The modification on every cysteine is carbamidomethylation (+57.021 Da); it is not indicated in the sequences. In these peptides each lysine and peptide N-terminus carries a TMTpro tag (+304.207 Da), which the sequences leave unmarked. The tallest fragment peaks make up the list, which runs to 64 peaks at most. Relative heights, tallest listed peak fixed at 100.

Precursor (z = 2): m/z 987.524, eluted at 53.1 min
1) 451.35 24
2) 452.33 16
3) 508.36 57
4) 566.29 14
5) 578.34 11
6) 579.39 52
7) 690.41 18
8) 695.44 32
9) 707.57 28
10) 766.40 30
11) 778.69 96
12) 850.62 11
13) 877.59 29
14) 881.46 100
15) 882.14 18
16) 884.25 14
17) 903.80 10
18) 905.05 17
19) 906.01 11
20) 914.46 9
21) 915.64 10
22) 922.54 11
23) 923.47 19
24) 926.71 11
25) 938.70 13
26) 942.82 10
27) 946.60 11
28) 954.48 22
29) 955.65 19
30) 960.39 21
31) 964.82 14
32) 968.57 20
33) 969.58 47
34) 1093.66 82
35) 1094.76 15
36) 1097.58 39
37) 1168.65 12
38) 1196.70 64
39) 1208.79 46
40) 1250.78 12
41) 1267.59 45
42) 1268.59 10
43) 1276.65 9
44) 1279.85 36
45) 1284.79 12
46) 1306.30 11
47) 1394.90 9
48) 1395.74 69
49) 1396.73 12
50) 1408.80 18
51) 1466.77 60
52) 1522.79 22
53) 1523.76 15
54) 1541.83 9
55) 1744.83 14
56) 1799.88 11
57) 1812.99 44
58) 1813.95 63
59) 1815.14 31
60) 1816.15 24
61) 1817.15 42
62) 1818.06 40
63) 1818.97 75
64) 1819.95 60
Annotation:
y1 +K 451.35
y2 +G 508.36
y3 +A 579.39
y4 +Q 707.57
y5 +A 778.69
y6 +V 877.59
y8 +SE 1093.66
y9 +D 1208.79
y10 +A 1279.85
y11 +E 1408.80
y12 +N 1522.79
b1 +F 452.33
b2 +N 566.29
b3 +E 695.44
b4 +A 766.40
b5 +D 881.46
b6 +S 968.57
b7 +E 1097.58
b8 +V 1196.70
b9 +A 1267.59
b10 +Q 1395.74
b11 +A 1466.77
y4-NH3 690.41
a8 1168.65
y8 isotope 1094.76
b9 isotope 1268.59
b10 isotope 1396.73
Rank 1: FNEADSEVAQAGK (99%)
Monoisotopic mass: 1973.0351 Da | Explained intensity: 57% | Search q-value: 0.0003 | Taxon: Homo sapiens | Measured neutral mass: 1973.033 Da

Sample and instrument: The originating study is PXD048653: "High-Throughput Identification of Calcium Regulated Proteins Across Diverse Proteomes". Source species: Homo sapiens. Digested with trypsin. Mass spectrometer: Orbitrap Eclipse. Fragmentation method: CID. Low-resolution MS/MS; allow 0.5 m/z on fragment masses.